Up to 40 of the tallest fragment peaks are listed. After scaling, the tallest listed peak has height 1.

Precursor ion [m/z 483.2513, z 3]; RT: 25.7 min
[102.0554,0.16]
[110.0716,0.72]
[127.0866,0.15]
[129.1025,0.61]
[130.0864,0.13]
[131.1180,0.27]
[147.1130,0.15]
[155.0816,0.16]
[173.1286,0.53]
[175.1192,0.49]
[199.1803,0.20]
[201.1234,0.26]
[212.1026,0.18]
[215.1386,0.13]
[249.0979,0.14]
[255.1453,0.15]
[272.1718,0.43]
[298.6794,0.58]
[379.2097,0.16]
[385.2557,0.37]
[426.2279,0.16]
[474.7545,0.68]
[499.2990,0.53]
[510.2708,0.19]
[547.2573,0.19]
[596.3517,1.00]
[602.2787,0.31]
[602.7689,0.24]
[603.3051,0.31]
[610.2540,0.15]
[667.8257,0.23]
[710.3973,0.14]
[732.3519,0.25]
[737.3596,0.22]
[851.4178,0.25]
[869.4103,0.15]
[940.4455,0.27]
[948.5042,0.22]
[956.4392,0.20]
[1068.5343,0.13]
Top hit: LQHKDDNPNLPR via the M+1 peak (good)
Calculated monoisotopic mass: 1445.7375 Da; Bond coverage: 9 of 11; From protein: Albumin (ALB, P02768); Location: 127-138; Taxon: Homo sapiens; Measured neutral mass: 1446.732 Da (M+1 peak); Residues the ladder does not order: L1-Q2
Peak labels:
[102.0554,0.16] <n/a>
[110.0716,0.72] <imm. H>
[127.0866,0.15] <n/a>
[129.1025,0.61] <n/a>
[130.0864,0.13] <n/a>
[131.1180,0.27] <n/a>
[147.1130,0.15] <n/a>
[155.0816,0.16] <n/a>
[173.1286,0.53] <n/a>
[175.1192,0.49] <y1>
[199.1803,0.20] <n/a>
[201.1234,0.26] <n/a>
[212.1026,0.18] <NP internal>
[215.1386,0.13] <n/a>
[249.0979,0.14] <n/a>
[255.1453,0.15] <y2-NH3>
[272.1718,0.43] <y2>
[298.6794,0.58] <y5^2+>
[379.2097,0.16] <b3>
[385.2557,0.37] <y3>
[426.2279,0.16] <n/a>
[474.7545,0.68] <n/a>
[499.2990,0.53] <y4>
[510.2708,0.19] <n/a>
[547.2573,0.19] <n/a>
[596.3517,1.00] <y5>
[602.2787,0.31] <n/a>
[602.7689,0.24] <n/a>
[603.3051,0.31] <y10^2+>
[610.2540,0.15] <n/a>
[667.8257,0.23] <n/a>
[710.3973,0.14] <y6>
[732.3519,0.25] <n/a>
[737.3596,0.22] <b6>
[851.4178,0.25] <n/a>
[869.4103,0.15] <n/a>
[940.4455,0.27] <y8>
[948.5042,0.22] <n/a>
[956.4392,0.20] <n/a>
[1068.5343,0.13] <y9>

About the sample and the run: The sample material stems from Homo sapiens. Fragmentation technique: HCD.